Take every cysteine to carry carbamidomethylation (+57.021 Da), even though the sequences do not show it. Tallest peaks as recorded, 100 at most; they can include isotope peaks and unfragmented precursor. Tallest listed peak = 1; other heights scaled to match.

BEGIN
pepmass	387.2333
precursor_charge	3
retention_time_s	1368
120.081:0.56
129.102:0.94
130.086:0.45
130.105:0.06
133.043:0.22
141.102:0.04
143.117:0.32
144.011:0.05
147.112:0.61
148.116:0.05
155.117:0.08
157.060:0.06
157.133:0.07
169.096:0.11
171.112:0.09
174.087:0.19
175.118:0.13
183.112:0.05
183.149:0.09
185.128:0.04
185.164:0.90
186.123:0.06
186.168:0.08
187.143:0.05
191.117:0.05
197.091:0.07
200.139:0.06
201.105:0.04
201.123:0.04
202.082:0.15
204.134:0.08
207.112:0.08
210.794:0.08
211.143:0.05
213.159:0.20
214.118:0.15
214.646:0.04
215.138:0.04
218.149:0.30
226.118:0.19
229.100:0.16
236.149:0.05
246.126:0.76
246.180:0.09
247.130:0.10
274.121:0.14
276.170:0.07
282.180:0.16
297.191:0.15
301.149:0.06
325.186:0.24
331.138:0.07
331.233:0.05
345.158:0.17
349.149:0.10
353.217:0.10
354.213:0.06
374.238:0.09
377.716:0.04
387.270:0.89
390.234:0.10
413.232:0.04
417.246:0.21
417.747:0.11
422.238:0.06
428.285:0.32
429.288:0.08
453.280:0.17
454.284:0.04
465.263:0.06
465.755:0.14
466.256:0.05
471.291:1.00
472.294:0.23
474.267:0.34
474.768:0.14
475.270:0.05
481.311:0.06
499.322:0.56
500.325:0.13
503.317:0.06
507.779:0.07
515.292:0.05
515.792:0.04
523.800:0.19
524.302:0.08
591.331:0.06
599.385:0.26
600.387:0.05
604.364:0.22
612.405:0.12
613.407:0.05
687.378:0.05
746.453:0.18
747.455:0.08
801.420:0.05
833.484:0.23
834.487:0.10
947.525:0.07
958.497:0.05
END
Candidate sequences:
  IVNSFKPGAVK - 99%
PTMs: none | Chemical formula: C54H90N14O14 | Monoisotopic mass: 1158.6761 Da | Precursor error: +1.7 ppm | Intensity explained: 58% | Bonds covered: 10 of 10 | From protein: Myophilin-like isoform X1 (LOC116302598, A0A6P8IMJ4) | Residues: 68-78
Interpreted peaks: [(120.081, "imm(F)"), (129.102, "y1-H2O+"), (130.086, "y1-NH3+"), (130.105, "y1-H2O+ isotope"), (143.117, "int(AV-CO)"), (147.112, "y1+"), (148.116, "y1+ isotope"), (171.112, "int(AV)"), (174.087, "int(NS-CO)"), (185.164, "a2+"), (186.123, "int(VN-CO)"), (186.168, "a2+ isotope"), (202.082, "int(NS)"), (213.159, "b2+"), (214.118, "int(VN)"), (226.118, "int(PGA)"), (236.149, "y5++"), (246.180, "y2+"), (276.170, "int(FK)"), (301.149, "int(VNS)"), (325.186, "int(PGAV)"), (331.138, "int(NSF-H2O)"), (349.149, "int(NSF)"), (354.213, "int(KPGA)"), (374.238, "y4+"), (413.232, "b8-H2O++"), (417.246, "y8++"), (417.747, "y8++ isotope"), (422.238, "b8++"), (465.263, "y9-H2O++"), (465.755, "y9-NH3++"), (466.256, "y9-NH3++ isotope"), (471.291, "y5+"), (472.294, "y5+ isotope"), (474.267, "y9++"), (474.768, "y9++ isotope"), (475.270, "y9++ 2nd isotope"), (515.292, "y10-NH3++"), (515.792, "y10-NH3++ isotope"), (523.800, "y10++"), (524.302, "y10++ isotope"), (599.385, "y6+"), (600.387, "y6+ isotope"), (746.453, "y7+"), (747.455, "y7+ isotope"), (833.484, "y8+"), (834.487, "y8+ isotope"), (947.525, "y9+")]

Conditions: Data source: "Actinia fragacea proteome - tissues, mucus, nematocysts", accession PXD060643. Biological source: Actinia fragacea. The sample: material: nematocysts; extract: SDT buffer protein extract, trypsin digest. Peptides were produced with trypsin as the protease. What were the spectra measured on? Q Exactive HF.